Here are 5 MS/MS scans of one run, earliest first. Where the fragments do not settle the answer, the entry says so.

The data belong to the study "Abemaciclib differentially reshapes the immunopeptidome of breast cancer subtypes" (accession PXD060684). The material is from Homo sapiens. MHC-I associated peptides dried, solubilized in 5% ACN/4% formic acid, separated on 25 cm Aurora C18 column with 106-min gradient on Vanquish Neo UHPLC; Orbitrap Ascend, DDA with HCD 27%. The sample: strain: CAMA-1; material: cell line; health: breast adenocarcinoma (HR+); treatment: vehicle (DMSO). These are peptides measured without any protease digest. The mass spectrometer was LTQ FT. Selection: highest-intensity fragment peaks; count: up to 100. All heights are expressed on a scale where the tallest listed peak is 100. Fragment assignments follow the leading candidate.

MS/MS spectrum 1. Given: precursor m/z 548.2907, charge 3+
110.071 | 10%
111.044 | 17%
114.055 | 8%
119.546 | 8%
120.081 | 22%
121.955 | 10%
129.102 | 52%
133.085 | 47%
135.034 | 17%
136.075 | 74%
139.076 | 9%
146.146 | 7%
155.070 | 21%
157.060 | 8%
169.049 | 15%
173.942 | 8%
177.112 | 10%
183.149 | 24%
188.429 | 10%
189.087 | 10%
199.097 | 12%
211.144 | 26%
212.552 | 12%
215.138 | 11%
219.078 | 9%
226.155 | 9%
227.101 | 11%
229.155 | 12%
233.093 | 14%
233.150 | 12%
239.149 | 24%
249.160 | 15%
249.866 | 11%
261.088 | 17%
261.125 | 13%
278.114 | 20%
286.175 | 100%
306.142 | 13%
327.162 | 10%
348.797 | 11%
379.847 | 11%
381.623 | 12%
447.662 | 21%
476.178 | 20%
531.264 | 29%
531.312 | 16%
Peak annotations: no assignments
Peptide: unassigned
Precursor neutral mass: 1641.850 Da

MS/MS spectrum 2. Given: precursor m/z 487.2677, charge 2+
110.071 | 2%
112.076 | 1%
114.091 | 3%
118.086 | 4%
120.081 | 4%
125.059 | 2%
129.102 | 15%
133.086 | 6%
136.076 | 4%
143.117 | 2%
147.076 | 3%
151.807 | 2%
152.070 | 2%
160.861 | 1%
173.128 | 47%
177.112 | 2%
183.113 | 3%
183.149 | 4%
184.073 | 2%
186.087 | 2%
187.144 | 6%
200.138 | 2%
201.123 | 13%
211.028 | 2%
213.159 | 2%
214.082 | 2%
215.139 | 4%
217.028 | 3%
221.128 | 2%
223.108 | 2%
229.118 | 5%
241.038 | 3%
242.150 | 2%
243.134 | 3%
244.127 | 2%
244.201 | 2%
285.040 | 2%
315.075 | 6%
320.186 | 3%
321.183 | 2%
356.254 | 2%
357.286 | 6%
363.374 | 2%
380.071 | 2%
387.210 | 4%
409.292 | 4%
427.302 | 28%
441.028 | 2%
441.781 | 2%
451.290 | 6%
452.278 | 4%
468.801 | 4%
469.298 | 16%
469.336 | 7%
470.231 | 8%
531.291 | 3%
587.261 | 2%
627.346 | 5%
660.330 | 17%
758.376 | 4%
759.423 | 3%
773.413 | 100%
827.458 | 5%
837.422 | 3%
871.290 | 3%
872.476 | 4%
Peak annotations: no assignments
Peptide: unassigned
Precursor neutral mass: 972.521 Da

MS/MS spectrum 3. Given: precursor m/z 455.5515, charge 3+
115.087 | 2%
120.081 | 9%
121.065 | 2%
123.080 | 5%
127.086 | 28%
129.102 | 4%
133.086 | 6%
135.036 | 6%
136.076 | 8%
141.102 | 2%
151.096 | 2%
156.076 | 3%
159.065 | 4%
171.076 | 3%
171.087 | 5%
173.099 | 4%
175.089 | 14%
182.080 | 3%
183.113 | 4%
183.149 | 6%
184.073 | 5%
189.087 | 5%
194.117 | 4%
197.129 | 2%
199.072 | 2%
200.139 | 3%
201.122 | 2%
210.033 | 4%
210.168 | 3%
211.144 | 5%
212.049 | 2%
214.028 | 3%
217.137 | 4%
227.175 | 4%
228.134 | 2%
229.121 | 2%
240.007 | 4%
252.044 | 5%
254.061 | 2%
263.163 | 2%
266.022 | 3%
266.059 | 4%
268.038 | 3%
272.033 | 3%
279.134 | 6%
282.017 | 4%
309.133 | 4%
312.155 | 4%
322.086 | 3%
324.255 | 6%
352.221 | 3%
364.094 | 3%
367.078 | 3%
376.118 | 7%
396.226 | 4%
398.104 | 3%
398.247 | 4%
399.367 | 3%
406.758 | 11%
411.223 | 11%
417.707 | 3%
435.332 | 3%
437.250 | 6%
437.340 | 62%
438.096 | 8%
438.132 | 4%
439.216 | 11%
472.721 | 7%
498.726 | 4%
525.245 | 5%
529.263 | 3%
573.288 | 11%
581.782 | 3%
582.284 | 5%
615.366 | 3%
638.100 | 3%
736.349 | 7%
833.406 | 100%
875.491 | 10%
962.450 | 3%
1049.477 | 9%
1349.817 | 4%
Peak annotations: imm. F = 120.081; imm. Y = 136.076; a2 = 175.089; y7-H2O++ = 472.721; y8++ = 525.245; y4 = 573.288; y9++ = 581.782; y5 = 736.349; y6 = 833.406; y7 = 962.450; y8 = 1049.477
Peptide: AMISEPYNHRF
How sure: confident, 99%
Chemical formula: C61H89N17O17S | Calculated monoisotopic mass: 1363.6343 Da | Matched intensity: 32% | Precursor neutral mass: 1363.633 Da

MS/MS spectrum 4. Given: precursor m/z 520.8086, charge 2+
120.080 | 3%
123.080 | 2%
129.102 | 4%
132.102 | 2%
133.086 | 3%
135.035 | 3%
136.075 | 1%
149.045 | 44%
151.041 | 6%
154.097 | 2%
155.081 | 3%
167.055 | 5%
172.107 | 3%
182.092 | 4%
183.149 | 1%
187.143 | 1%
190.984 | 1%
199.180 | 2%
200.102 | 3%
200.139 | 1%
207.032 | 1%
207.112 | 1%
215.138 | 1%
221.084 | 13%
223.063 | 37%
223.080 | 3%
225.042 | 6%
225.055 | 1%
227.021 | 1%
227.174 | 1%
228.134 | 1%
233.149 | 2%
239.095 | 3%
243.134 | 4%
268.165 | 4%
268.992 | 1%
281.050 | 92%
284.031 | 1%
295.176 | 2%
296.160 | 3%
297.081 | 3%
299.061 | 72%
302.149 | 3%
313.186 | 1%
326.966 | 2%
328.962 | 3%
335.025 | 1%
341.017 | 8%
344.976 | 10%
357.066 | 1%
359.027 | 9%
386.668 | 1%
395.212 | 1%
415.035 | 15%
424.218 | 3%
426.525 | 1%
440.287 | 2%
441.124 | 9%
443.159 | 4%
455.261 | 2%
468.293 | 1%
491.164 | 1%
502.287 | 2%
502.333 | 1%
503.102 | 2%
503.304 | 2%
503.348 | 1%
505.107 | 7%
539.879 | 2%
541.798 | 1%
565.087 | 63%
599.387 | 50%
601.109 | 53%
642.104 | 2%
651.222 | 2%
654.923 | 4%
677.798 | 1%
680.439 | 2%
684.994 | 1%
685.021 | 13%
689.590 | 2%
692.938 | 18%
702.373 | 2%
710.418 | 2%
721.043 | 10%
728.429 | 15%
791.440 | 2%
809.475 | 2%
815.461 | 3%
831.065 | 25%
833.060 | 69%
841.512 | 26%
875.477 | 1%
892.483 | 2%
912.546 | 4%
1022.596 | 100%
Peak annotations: y1 = 132.102; a2 = 172.107; b2-H2O = 182.092; b2 = 200.102; y2-H2O = 215.138; y2 = 233.149; b3-H2O = 295.176; b3-NH3 = 296.160; b3 = 313.186; b4-H2O = 424.218; b8++ = 455.261; y4 = 502.333; y5 = 599.387; y6-H2O = 710.418; y6 = 728.429; b7-NH3 = 791.440; y7 = 841.512; b8-NH3 = 892.483; y8 = 912.546
Peptide: QAIEPRITL
How sure: fairly confident, 90%
Chemical formula: C46H81N13O14 | Calculated monoisotopic mass: 1039.6026 Da | Matched intensity: 14% | Precursor neutral mass: 1039.603 Da

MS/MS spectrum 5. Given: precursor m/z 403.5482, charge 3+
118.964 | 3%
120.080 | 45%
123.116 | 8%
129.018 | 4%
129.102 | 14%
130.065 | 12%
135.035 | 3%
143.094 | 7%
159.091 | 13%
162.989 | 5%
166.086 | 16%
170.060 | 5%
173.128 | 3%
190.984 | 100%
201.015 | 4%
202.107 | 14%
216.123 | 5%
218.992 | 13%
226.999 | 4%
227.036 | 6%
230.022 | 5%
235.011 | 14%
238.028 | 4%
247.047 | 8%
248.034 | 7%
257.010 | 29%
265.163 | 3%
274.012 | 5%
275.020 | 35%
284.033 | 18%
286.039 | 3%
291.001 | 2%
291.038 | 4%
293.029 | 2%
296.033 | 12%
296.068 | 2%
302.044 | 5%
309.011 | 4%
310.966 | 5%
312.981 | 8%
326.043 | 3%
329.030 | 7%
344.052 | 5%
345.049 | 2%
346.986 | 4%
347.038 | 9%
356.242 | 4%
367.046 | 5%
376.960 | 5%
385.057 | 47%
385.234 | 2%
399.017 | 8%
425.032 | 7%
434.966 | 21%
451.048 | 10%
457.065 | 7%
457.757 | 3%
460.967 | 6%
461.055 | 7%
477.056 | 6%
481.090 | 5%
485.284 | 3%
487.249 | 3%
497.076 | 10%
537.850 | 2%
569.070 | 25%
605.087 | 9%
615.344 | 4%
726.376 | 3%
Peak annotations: imm. F = 120.080; imm. W = 159.091; y1 = 166.086; b7++ = 457.757; b4 = 487.249; b5 = 615.344
Peptide: KTQEKIWEF
How sure: fairly confident, 90%
Chemical formula: C57H85N13O16 | Calculated monoisotopic mass: 1207.6237 Da | Matched intensity: 12% | Precursor neutral mass: 1207.623 Da